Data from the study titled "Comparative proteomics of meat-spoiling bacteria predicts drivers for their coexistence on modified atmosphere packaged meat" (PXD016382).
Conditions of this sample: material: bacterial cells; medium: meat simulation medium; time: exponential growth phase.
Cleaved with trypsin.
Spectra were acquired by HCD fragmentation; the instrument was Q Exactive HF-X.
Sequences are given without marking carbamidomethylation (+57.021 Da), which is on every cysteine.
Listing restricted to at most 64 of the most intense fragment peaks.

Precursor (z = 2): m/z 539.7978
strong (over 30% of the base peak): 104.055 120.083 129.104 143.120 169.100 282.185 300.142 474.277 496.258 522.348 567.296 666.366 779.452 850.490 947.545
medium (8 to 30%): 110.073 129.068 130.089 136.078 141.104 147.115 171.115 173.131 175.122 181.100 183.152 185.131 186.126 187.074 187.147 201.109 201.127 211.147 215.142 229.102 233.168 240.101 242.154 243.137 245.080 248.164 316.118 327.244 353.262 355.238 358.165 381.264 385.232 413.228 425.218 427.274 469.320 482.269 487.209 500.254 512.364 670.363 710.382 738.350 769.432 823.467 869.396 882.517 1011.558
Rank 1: MPALVAAYSR - confident, 99%
Chemical formula: C48H79N13O13S | Theoretical neutral mass: 1077.5641 Da | Error: +15.7 ppm | Matched intensity: 58% | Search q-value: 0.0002 | From protein: Citrate synthase (citZ, A0A1D2KCE5) | Position in protein: 128-137 | Precursor neutral mass: 1077.581 Da | Order taken from the database: Y8-S9
Fragment annotation:
y_5	567.296
y_6	666.366
y_8	850.490
b_3	300.142
y_7	779.452
immonium M	104.055
PA internal	169.100
PAL internal	282.185
y_9	947.545
VA-CO internal	143.120
y_9^2+	474.277
y_4	496.258
VA internal	171.115
VAA internal	242.154
PA-CO internal	141.104
a_4	385.232
y_1	175.122
a_2	201.109
b_4	413.228
y_3	425.218
b_2	229.102
ALVA internal	355.238
immonium Y	136.078
AL internal	185.131